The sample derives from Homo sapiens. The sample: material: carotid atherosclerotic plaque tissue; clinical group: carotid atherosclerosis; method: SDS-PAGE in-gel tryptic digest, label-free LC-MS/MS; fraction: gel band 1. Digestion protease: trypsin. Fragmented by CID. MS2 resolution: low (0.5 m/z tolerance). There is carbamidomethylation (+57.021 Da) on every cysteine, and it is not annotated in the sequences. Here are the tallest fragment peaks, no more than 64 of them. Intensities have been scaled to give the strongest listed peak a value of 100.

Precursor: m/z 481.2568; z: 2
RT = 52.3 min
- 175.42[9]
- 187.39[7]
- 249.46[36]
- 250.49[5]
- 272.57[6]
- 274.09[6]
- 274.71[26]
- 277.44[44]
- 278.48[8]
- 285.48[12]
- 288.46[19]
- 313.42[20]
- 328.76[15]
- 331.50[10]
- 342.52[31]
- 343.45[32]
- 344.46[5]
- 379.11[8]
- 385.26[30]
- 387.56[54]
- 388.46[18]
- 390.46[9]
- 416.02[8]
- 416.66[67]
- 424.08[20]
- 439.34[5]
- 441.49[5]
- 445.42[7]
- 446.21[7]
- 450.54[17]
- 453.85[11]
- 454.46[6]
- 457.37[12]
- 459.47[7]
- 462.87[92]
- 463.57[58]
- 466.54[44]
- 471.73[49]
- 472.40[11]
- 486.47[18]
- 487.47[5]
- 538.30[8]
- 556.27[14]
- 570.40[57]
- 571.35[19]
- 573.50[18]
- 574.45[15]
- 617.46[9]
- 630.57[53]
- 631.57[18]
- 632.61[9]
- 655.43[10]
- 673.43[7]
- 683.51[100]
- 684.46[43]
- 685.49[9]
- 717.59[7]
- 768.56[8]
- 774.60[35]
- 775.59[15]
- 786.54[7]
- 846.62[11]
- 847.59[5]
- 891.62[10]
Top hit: ADGSGSVVLR isolated at M+1 (confidence 90%)
Formula: C39H69N13O15
Matched intensity: 28%
Precursor neutral mass: 960.499 Da (M+1 peak)
Order not fixed by the main ion series: none
Matched peaks:
y1 175.42
y2 288.46
y3 387.56
y3 isotope 388.46
y9^2+ 445.42
b6-H2O 457.37
parent-H2O^2+ 471.73
y4 486.47
y4 isotope 487.47
y5 573.50
b7 574.45
y6 630.57
y6 isotope 631.57
b8-H2O 655.43
b8 673.43
y7 717.59
b9-H2O 768.56
y8 774.60
y8 isotope 775.59
b9 786.54